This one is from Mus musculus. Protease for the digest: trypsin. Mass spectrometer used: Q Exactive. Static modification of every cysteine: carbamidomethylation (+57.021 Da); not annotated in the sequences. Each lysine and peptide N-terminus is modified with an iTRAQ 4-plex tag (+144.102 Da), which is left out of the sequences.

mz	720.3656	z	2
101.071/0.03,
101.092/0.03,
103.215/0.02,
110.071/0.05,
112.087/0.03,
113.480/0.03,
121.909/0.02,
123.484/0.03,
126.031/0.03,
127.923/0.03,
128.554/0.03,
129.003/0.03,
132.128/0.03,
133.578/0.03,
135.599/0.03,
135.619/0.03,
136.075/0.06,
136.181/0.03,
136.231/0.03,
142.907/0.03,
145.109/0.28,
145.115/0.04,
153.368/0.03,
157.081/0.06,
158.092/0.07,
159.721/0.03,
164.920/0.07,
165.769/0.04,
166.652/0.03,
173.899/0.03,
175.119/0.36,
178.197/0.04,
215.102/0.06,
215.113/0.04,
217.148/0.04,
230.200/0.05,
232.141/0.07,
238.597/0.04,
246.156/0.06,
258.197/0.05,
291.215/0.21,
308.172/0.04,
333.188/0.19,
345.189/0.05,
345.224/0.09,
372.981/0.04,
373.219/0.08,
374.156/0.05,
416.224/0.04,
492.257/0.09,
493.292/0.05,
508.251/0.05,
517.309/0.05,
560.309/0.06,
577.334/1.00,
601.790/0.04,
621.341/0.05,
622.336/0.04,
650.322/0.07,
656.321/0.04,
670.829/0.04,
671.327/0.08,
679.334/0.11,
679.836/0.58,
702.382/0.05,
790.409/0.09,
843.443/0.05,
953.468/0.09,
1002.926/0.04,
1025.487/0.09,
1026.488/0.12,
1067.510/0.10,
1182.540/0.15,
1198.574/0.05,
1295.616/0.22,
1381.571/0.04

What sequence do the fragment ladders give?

The precursor at m/z 720.3656, charge 2+, has a neutral mass of 1438.717 Da.

y ions read from the C-terminal end; the starting point is water plus a proton (19.018):
y1 175.119: +156.101 = R
y2 232.141: +57.022 = G
y3 345.224: +113.083 = L/I
y? 790.409: +445.185 = residues left unassigned
y? 953.468: +163.059 = Y
y? 1067.510: +114.042 = N
y? 1182.540: +115.030 = D
Last y ion to MH+: 257.18 = L/I with the terminal +144.10

We read the b series from the N-terminus, starting from a proton (1.007):
b1 258.197: +257.190 = L/I with the terminal +144.10
b2 373.219: +115.022 = D
b4 650.322: +277.103 = tentatively N + Y, order unknown

Reading, N- to C-terminus: LDNY{445.185}LGR (unresolved stretches are given as masses). L = Leu or Ile.

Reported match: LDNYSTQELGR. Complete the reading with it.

- STQE: calculated 445.181, observed 445.185
The peptide's calculated mass is 1438.717 Da.

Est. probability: 99%
Assignments:
- 175.119: y1
- 232.141: y2
- 345.224: y3
- 790.409: y7
- 953.468: y8
- 1067.510: y9
- 1182.540: y10
- 258.197: b1
- 373.219: b2
- 650.322: b4
- 158.092: y1-NH3
- 215.113: y2-NH3
- 230.200: a1
- 622.336: a4
- 101.071: Imm-Q
- 112.087: Imm-R-NH3
- 136.075: Imm-Y
- 145.109: intact tag